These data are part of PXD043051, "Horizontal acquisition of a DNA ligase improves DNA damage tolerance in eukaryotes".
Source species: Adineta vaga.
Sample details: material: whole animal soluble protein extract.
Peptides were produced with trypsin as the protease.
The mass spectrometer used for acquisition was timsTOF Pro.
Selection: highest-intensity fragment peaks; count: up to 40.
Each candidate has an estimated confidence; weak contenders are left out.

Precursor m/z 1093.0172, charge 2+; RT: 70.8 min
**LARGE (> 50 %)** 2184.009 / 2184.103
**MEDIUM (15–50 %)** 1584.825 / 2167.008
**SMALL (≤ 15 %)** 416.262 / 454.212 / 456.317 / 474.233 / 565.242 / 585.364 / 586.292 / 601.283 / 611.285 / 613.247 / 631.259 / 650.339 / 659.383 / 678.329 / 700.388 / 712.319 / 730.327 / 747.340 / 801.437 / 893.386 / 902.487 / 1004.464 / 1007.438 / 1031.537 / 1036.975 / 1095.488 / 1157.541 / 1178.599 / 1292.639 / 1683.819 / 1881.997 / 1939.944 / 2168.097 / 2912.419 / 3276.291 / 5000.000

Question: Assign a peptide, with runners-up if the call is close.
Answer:
  EDGTVEVYNFETTDEPVLK (99%)

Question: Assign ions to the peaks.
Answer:
456.317 y4+
585.364 y5+
613.247 b6-H2O+
631.259 b6+
700.388 y6+
712.319 b7-H2O+
730.327 b7+
801.437 y7+
893.386 b8+
902.487 y8+
1007.438 b9+
1031.537 y9+
1178.599 y10+
1292.639 y11+
1683.819 y14+

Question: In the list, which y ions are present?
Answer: y4, y5, y6, y7, y8, y9, y10, y11 and y14.

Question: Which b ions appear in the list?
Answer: b6, b7, b8 and b9.

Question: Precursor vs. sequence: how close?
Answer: Calculated m/z 1093.0128 implies an error of +4.0 ppm.

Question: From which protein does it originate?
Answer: Bardet-Biedl syndrome 7 protein (EDS130_LOCUS25899, A0A815K7N9, Adineta ricciae), residues 263 to 281; it is shared, with other genes numbering 1.